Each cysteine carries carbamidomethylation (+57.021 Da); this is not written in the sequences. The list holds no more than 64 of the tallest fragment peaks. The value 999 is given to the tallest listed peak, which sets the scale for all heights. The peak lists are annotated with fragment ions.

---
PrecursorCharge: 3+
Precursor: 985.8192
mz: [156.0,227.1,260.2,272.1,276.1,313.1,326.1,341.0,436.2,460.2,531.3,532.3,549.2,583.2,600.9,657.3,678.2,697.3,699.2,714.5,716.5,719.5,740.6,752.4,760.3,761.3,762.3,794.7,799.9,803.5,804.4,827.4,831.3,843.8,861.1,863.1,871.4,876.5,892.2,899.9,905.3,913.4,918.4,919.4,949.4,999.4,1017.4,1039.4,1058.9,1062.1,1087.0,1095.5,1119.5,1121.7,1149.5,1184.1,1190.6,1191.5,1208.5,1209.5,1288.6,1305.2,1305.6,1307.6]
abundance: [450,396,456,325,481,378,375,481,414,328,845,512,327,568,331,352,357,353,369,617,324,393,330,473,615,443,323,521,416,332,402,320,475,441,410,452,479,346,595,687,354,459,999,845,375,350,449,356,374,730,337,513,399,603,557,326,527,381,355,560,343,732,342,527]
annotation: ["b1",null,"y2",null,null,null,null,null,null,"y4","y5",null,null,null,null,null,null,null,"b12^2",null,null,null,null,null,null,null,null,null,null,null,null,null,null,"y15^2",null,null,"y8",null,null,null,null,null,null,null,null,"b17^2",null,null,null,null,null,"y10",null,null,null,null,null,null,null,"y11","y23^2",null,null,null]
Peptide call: (ac)-IQPENIENSSDKDM(ox)SNHSLNIATVIK
Probability correct: 90%
Other contenders: none in contention
Theoretical neutral mass: 2954.4291 Da
Precursor mass error: +2.2 ppm
Intensity explained: 18%
Bond coverage: 11 of 25
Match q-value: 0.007
Residues the ladder does not order: Q2-P3, E4-D11, D13-S15, L19-I21, T23-V24, I25-K26

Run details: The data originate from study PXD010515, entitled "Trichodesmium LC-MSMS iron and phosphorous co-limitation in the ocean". The specimen is from Trichodesmium erythraeum IMS101. Experimental condition: strain: IMS101. The enzyme used for digestion was trypsin. Instrument = Orbitrap Fusion. Low-resolution MS/MS; allow 0.5 m/z on fragment masses.